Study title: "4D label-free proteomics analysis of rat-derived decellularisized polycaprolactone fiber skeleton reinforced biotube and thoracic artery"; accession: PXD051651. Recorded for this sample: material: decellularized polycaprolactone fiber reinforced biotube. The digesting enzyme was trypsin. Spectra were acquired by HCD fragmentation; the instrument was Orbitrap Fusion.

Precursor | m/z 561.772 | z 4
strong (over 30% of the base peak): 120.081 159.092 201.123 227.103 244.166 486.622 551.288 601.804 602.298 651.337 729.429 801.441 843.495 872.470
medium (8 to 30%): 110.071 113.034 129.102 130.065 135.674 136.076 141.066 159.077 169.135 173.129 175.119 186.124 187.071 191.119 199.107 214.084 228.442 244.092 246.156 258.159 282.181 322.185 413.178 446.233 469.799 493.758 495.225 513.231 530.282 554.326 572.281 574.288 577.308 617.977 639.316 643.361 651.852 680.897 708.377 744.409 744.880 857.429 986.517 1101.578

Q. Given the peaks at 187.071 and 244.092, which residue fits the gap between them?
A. Peak-to-peak difference 57.021; matches glycine (G), residue mass 57.021.

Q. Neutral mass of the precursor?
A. Neutral mass: 2243.059 Da; formula: (m/z − 1.00728) × 4.

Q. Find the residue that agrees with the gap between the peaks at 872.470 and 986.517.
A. Observed 114.047, residue mass 114.043, matched to asparagine (N).

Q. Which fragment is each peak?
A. y1 +R = 175.119, y2 +A = 246.156, y4 +HF = 530.282, y5 +L = 643.361, y5^2 = 322.185, y6 +T = 744.409, y7 +G = 801.441, y8 +A = 872.470, y9 +N = 986.517, y9^2 = 493.758, y11^2 +TD = 601.804, y12^2 +V = 651.337, y15^2 +PEW = 857.429, b2 +AD = 187.071, b3 +G = 244.092, b6-H2O = 513.231, a2 = 159.077, int. SL-CO = 173.129, int. PE-CO = 199.107, int. SL = 201.123, int. PE = 227.103, immonium H = 110.071, immonium F = 120.081, immonium W = 159.092

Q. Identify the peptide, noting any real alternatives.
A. ADGSSLPEWVTDNAGTLHFAR, 99%

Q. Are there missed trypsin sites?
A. Count: 0.

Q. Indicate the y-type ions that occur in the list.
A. y1, y2, y4, y5, y6, y7, y8, y9, y11, y12 and y15.

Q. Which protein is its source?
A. Inactive tyrosine-protein kinase 7 (Ptk7, A0A8I6ALM9), residues 548 to 568; it is shared, with other genes numbering 1.

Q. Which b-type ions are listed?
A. b2 and b3.